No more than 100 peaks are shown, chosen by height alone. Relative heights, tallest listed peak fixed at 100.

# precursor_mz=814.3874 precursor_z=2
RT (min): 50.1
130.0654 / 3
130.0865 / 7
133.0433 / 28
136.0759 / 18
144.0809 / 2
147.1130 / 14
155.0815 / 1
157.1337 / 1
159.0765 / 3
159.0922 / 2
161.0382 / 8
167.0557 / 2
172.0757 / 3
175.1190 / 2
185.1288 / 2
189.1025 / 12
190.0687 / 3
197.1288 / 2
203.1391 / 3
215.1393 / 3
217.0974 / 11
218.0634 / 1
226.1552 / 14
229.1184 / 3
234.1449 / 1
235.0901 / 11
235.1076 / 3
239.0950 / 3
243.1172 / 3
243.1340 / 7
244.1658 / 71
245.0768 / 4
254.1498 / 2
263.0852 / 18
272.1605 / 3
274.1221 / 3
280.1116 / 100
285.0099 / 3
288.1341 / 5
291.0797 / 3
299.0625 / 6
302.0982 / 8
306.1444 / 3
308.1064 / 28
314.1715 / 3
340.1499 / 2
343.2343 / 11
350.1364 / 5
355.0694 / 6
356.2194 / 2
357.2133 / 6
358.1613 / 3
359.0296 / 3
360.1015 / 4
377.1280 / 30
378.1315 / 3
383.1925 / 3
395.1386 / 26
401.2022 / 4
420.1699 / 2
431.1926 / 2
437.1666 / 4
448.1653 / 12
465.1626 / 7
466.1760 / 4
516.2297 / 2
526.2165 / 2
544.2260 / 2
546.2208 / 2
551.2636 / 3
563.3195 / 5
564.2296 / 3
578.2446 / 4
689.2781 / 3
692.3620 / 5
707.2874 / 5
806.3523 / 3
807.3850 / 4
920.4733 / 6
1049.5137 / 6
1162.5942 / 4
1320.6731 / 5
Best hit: C[+57.0215]FSALELDEGYVPK (confidence 0.99)
Modified residues: carbamidomethylation on C1
Theoretical neutral mass: 1626.7600 Da
Precursor mass error: +0.2 ppm
Intensity explained: 76%
Observed mass: 1626.760 Da
Fragment assignments:
| m/z | ion |
|---|---|
| 130.0865 | y1-NH3 |
| 133.0433 | a1 |
| 136.0759 | Imm-Y |
| 147.1130 | y1 |
| 157.1337 | internal AL-CO |
| 159.0765 | internal SA |
| 185.1288 | internal AL |
| 197.1288 | internal VP |
| 215.1393 | internal LE-CO |
| 217.0974 | internal FS-H2O |
| 226.1552 | y2-H2O |
| 229.1184 | internal LD |
| 235.1076 | internal FS |
| 243.1340 | internal LE |
| 244.1658 | y2 |
| 245.0768 | internal DE |
| 254.1498 | internal SAL-H2O |
| 272.1605 | internal SAL |
| 280.1116 | a2 |
| 288.1341 | internal FSA-H2O |
| 302.0982 | internal DEG |
| 306.1444 | internal FSA |
| 308.1064 | b2 |
| 314.1715 | internal ALE |
| 340.1499 | internal ELD-H2O |
| 343.2343 | y3 |
| 350.1364 | internal EGY |
| 356.2194 | internal LEL |
| 358.1613 | internal ELD |
| 377.1280 | b3-H2O |
| 378.1315 | b3-H2O isotope |
| 395.1386 | b3 |
| 401.2022 | internal SALE |
| 448.1653 | b4-H2O |
| 465.1626 | internal DEGY |
| 466.1760 | b4 |
| 563.3195 | y5 |
| 692.3620 | y6 |
| 807.3850 | y7 |
| 920.4733 | y8 |
| 1049.5137 | y9 |
| 1162.5942 | y10 |
| 1320.6731 | y12 |

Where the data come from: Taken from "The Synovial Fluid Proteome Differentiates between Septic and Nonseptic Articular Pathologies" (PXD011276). The biological source of the sample is Equus caballus. Sample conditions: material: synovial fluid; health: osteoarthritis; extract: ProteoMiner low-abundance protein enrichment, on-bead tryptic digest. The digest was prepared with trypsin. The instrument used was Q Exactive.